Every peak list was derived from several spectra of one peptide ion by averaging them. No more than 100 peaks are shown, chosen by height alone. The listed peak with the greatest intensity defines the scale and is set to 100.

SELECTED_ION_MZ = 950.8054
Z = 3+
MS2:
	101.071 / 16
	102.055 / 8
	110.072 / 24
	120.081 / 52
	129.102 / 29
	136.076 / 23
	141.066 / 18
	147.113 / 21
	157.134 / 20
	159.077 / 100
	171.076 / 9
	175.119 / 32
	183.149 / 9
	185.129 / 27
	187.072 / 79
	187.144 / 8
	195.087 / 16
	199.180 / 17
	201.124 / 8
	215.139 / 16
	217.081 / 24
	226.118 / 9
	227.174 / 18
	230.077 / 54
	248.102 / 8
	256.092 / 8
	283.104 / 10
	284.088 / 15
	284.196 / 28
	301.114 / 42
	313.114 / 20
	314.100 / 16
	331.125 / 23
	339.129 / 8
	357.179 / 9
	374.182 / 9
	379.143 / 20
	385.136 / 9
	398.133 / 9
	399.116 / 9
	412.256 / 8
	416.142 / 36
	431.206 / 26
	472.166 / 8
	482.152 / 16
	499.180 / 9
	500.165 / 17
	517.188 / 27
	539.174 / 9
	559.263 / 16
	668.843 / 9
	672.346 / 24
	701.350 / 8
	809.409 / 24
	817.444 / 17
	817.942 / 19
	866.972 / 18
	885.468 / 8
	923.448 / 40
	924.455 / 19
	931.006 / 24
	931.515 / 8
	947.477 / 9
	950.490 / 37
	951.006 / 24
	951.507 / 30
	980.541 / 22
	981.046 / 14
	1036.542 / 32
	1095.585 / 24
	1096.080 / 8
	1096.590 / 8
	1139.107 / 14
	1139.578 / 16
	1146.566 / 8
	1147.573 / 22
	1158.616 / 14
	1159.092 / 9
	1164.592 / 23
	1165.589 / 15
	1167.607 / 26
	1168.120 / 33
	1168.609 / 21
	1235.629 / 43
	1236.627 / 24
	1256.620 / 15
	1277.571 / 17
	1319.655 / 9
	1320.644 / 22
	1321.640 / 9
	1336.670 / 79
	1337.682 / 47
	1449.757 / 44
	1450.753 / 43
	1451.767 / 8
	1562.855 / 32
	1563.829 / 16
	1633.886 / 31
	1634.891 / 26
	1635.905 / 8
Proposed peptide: DANDTGSTEVQVALLTAQINHLQGHFA
Match probability: 99%
PTMs: none
Intensity explained: 78%
Bonds covered: 22 of 26
Taxon: Escherichia coli
Marked peaks:
374.182  y3
431.206  y4
559.263  y5
672.346  y6
809.409  y7
923.448  y8
1036.542  y9
1164.592  y10
1235.629  y11
1336.670  y12
668.843  y12^2
1449.757  y13
1562.855  y14
1633.886  y15
817.444  y15^2
866.972  y16^2
931.006  y17^2
980.541  y18^2
1095.585  y20^2
1139.107  y21^2
1167.607  y22^2
187.072  b2
301.114  b3
416.142  b4
517.188  b5
1146.566  b22^2
1147.573  y10-NH3
1319.655  y12-NH3
1158.616  y22-H2O^2
1159.092  y22-NH3^2
283.104  b3-H2O
284.088  b3-NH3
398.133  b4-H2O
399.116  b4-NH3
499.180  b5-H2O
500.165  b5-NH3
159.077  a2
157.134  int. AL-CO
185.129  int. AL
187.144  int. LT-CO
195.087  int. GH
199.180  int. LL-CO
215.139  int. LT
217.081  int. DT
227.174  int. LL
230.077  int. ND
284.196  int. VAL
313.114  int. NDT-H2O
331.125  int. NDT
357.179  int. EVQ
412.256  int. QVAL
101.071  Imm-Q
102.055  Imm-E
110.072  Imm-H
120.081  Imm-F
817.942  y15^2 iso1
924.455  y8 iso1
931.515  y17^2 iso1
981.046  y18^2 iso1
1096.080  y20^2 iso1
1096.590  y20^2 iso2
1165.589  y10 iso1
1168.120  y22^2 iso1
1168.609  y22^2 iso2
1236.627  y11 iso1
1337.682  y12 iso1
1450.753  y13 iso1
1451.767  y13 iso2
1634.891  y15 iso1
1635.905  y15 iso2

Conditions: Sample: Escherichia coli. Spectra were acquired by HCD fragmentation.